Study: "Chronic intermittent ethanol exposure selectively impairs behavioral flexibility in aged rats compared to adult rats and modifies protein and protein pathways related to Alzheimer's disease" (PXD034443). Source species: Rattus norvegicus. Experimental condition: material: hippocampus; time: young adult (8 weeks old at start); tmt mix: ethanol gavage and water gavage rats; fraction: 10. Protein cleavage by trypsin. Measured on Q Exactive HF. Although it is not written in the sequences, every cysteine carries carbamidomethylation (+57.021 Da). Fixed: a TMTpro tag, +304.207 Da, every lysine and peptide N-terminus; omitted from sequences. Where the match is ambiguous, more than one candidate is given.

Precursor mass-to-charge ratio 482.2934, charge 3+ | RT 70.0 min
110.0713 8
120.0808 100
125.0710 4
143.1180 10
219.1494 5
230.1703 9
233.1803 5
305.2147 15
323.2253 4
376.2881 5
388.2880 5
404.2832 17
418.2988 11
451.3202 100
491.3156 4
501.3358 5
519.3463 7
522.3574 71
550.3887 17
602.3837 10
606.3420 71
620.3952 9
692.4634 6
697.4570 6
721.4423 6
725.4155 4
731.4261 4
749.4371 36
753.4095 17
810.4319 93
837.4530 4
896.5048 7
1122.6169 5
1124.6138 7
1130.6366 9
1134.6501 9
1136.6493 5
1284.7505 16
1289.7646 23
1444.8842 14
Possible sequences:
1. VSDFGLAK - very strong
PTMs: only the fixed ones; Elemental formula: C54[13C]14H111N11[15N]4O18; Theoretical neutral mass: 1443.8583 Da; Mass error: +0.1 ppm; Backbone bonds with an ion: 7 of 7; Protein's organism: Rattus norvegicus; Observed mass: 1443.858 Da; Order taken from the database: none
Marked peaks:
- F immonium, 120.0808
- whole tag, 305.2147
- a1, 376.2881
- b1, 404.2832
- y1, 451.3202
- b2, 491.3156
- y2, 522.3574
- b3, 606.3420
- y4, 692.4634
- a4, 725.4155
- b4, 753.4095
- b5, 810.4319